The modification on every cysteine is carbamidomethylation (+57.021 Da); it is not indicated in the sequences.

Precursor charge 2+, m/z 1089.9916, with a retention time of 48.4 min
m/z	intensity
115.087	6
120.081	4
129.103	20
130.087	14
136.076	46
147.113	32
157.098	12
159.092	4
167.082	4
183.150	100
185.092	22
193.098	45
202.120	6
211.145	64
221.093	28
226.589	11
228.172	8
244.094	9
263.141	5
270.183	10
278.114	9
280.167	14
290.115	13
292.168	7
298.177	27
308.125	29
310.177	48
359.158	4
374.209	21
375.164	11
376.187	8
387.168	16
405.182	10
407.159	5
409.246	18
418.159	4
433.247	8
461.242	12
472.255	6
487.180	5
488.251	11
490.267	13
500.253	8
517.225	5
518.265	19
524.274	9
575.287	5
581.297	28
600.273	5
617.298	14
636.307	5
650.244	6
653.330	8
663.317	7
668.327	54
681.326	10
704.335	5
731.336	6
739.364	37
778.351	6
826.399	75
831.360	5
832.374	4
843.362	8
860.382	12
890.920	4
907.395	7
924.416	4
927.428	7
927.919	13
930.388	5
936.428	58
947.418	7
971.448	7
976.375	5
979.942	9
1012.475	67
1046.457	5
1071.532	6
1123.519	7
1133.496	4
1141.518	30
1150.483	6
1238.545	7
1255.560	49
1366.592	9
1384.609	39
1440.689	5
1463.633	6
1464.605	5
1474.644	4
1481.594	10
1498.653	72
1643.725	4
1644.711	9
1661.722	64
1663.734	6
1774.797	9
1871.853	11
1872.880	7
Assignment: GYSPIYNENEWSASGDVYK
Confidence: firm
Modified residues: none | Chemical formula: C98H135N23O34 | Theoretical neutral mass: 2177.9542 Da | Precursor mass error: +6.6 ppm | Bonds covered: 17 of 18 | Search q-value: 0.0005 | Protein match: Photosystem II 10 kDa polypeptide, chloroplastic (PSBR, P27202) | Taxon: Arabidopsis thaliana | Order not shown by the fragments: G1-Y2
Fragment assignments: y1-H2O = 129.103, y1-NH3 = 130.087, Y immonium = 136.076, y1 = 147.113, int SP-CO = 157.098, W immonium = 159.092, int SP-H2O = 167.082, int PI-CO = 183.150, int SP = 185.092, a2 = 193.098, int PI = 211.145, b2 = 221.093, int NE = 244.094, int VY = 263.141, int YN = 278.114, int SPI-H2O = 280.167, b3-H2O = 290.115, y2-H2O = 292.168, int SPI = 298.177, b3 = 308.125, y2 = 310.177, int SGDV = 359.158, int PIY = 374.209, b4-H2O = 387.168, b4 = 405.182, int YNE = 407.159, y3 = 409.246, int YSPI = 461.242, int NENE = 487.180, int PIYN = 488.251, a5 = 490.267, b5-H2O = 500.253, b5 = 518.265, y4 = 524.274, y5 = 581.297, int PIYNE = 617.298, a6 = 653.330, b6-H2O = 663.317, y6 = 668.327, b6 = 681.326, int PIYNEN = 731.336, y7 = 739.364, y8 = 826.399, y14^2 = 831.360, b8-NH3 = 907.395, b8 = 924.416, y16-H2O^2 = 927.428, y16-NH3^2 = 927.919, y16^2 = 936.428, y17^2 = 979.942, y9 = 1012.475, y10-H2O = 1123.519, y10 = 1141.518, b10-NH3 = 1150.483, y11-NH3 = 1238.545, y11 = 1255.560, y12-H2O = 1366.592, y12 = 1384.609, y13 = 1498.653, y14 = 1661.722, y15 = 1774.797, y16 = 1871.853

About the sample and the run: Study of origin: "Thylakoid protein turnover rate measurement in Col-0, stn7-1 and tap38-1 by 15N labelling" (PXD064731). Derived from Arabidopsis thaliana. Conditions of this sample: strain: Col-0; genotype: wild type; treatment: 15N metabolic labelling. The digesting enzyme was trypsin. Recorded with HCD fragmentation (instrument: Orbitrap Exploris 240).